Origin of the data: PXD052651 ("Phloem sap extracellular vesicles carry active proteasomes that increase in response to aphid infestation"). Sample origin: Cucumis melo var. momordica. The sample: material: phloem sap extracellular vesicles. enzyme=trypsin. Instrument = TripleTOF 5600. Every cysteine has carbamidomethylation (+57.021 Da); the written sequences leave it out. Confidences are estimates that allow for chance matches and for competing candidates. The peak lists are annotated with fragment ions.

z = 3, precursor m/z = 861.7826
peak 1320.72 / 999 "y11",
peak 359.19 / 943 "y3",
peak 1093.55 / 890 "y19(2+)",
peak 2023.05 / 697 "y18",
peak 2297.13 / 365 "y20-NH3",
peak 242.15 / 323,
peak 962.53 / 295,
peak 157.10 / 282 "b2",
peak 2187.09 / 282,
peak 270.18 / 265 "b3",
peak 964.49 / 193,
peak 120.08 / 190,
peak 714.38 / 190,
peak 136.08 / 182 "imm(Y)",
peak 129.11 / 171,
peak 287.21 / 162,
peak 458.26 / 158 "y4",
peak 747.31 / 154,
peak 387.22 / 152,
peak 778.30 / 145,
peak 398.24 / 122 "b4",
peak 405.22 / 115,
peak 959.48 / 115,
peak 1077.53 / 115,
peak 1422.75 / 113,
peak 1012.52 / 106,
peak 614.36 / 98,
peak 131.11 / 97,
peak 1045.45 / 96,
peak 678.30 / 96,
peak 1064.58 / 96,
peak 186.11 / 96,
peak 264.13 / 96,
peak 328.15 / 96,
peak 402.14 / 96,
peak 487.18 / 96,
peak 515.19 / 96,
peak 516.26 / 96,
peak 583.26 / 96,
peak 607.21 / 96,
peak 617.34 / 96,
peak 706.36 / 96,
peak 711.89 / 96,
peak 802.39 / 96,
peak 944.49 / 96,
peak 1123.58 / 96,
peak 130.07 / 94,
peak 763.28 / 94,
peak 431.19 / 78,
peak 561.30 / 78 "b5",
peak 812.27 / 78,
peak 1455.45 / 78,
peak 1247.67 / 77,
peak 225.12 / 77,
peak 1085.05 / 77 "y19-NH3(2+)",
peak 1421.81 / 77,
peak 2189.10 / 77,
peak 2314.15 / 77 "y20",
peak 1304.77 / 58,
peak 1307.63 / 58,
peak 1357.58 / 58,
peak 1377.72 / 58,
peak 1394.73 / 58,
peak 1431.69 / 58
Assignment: GVLQYSSDQALTPFTKFEIVPDK
Certainty: 90%
Molecular formula: C119H183N27O37
Theoretical neutral mass: 2582.3268 Da
Precursor mass error: -0.3 ppm
Cleavages seen: 7 of 22
Species: Cucumis melo
Residues the ladder does not order: G1-V2, S6-T12, P13-I19, P21-K23